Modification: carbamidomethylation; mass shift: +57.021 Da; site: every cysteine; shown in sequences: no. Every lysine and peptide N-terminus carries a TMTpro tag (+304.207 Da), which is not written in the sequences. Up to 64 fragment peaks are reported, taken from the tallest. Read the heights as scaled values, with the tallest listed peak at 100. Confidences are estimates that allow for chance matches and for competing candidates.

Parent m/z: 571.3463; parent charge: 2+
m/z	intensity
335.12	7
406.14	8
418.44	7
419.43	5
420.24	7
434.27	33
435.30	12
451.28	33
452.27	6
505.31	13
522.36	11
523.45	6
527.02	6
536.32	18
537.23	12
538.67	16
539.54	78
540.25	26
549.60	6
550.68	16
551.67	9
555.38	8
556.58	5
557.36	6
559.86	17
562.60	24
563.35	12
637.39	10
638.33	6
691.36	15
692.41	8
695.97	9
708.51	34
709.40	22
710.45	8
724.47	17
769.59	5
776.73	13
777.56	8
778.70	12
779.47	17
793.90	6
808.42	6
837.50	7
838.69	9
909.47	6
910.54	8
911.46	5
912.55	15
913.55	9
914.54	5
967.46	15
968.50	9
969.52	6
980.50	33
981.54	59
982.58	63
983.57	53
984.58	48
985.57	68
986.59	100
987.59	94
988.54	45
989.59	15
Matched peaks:
mz,ion
451.28,y3 +YLR
637.39,y5 +VS
724.47,y6 +S
418.44,b1 +L
505.31,b2 +S
691.36,b4 +VS
967.46,b6 +YL
562.60,prec-18^2
452.27,y3 iso1
692.41,b4 iso1
968.50,b6 iso1
Candidates, best first:
1. LSVSYLR | fairly high
Modifications: only the fixed ones
Elemental formula: C46[13C]7H89N11[15N]2O14
Precursor error: -4.1 ppm
Share of listed intensity explained: 12%
Backbone bonds with an ion: 4 of 6
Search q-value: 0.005
Precursor neutral mass: 1140.678 Da
Order taken from the database: V3-S4, Y5-L6

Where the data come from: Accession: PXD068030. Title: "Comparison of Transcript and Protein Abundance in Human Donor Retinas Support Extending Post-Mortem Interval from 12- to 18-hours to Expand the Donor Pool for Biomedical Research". Species sampled: Homo sapiens. Sample conditions: material: retina (macular punch inferior to fovea); mixed in multiplex: post-mortem interval 12 h and 18 h, 7 donors; fraction: high pH fraction 26% acetonitrile. Digested with trypsin. Fragmentation was carried out by CID, with Orbitrap Eclipse as the instrument. Fragments were measured at unit resolution, so match them within 0.5 m/z.